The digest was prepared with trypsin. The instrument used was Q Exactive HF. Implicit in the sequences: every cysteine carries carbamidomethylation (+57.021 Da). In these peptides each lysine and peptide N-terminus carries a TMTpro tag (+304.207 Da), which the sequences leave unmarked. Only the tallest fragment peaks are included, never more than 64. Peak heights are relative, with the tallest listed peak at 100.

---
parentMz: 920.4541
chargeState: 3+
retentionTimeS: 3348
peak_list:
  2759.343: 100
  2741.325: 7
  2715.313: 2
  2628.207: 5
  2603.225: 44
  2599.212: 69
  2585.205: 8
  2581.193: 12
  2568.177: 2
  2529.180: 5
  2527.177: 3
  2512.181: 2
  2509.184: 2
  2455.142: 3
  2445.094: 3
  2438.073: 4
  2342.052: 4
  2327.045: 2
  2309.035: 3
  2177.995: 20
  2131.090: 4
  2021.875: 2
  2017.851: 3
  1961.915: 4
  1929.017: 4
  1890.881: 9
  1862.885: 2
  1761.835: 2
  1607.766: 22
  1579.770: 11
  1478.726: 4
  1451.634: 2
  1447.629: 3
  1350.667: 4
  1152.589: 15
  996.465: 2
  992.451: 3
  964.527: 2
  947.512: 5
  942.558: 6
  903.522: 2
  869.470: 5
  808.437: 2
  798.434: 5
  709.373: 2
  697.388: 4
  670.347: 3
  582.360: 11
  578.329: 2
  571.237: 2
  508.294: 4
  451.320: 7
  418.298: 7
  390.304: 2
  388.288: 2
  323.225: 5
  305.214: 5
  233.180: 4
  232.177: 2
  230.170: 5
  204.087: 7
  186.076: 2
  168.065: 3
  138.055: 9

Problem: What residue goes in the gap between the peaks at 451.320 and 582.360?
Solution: The spacing comes out at 131.040. That corresponds to methionine (M), residue mass 131.040.

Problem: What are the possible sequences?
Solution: LCMVRPCEQEPGEATDMK
Certainty: high

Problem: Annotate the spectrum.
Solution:
mz,ion
451.320,y1
582.360,y2
697.388,y3
798.434,y4
869.470,y5
1152.589,y8
2342.052,y17
418.298,b1
578.329,b2
709.373,b3
808.437,b4
1350.667,b8
1478.726,b9
1607.766,b10
1761.835,b12
1890.881,b13
1961.915,b14
2177.995,b16
2309.035,b17
947.512,b5-NH3
390.304,a1
1579.770,a10
1862.885,a13
2759.343,precursor
571.237,int(PGEATD)
305.214,tag ion

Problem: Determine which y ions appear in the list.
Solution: y1, y2, y3, y4, y5, y8 and y17.

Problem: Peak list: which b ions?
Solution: b1, b2, b3, b4, b8, b9, b10, b12, b13, b14, b16 and b17.

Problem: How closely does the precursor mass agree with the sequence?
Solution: The error is -0.1 ppm, given a calculated m/z of 920.4542.